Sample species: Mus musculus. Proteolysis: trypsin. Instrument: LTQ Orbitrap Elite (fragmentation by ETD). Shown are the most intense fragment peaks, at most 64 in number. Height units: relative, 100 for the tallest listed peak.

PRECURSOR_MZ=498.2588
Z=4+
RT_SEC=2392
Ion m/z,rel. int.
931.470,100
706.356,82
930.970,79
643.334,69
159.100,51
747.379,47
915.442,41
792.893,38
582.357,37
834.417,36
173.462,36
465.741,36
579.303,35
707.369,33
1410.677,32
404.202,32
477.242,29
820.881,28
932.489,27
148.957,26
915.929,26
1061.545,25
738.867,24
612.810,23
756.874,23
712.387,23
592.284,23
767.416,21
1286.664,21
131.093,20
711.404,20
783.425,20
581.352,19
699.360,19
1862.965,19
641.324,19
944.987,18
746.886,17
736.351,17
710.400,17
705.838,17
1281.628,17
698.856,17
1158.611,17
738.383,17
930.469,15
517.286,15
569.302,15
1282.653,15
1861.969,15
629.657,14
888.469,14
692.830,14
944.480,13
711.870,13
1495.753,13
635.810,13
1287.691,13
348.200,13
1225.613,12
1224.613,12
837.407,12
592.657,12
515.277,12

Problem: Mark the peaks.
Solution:
- z1, 131.09
- z5, 581.35
- z6, 710.40
- z7, 767.42
- z8, 930.47
- z8^2+, 465.74
- z9^2+, 515.28
- z10^2+, 579.30
- z12^2+, 643.33
- z13^2+, 711.87
- z14^2+, 747.38
- z18^3+, 629.66
- c6, 569.30
- c7, 706.36
- c9, 834.42
- c11, 1061.55
- c12, 1224.61
- c12^2+, 612.81
- c13, 1281.63
- c13^2+, 641.32
- c14, 1410.68
- c14^2+, 705.84
- c18^2+, 930.97
- z5+H, 582.36
- z6+H, 711.40
- z10+H, 1158.61
- z12+H, 1286.66
- c18^2+ iso1, 931.47
- c12 iso1, 1225.61

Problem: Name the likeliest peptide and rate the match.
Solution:
* SQPPAAHAGQVYGEQPPKK 0.99

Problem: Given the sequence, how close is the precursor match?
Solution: The deviation from the calculated m/z of 498.2590 is -0.4 ppm.

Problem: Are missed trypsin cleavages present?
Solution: 1, after K18.

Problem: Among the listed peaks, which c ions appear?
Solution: c6, c7, c9, c11, c12, c13, c14 and c18.

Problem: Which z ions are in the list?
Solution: z1, z5, z6, z7, z8, z9, z10, z12, z13, z14 and z18.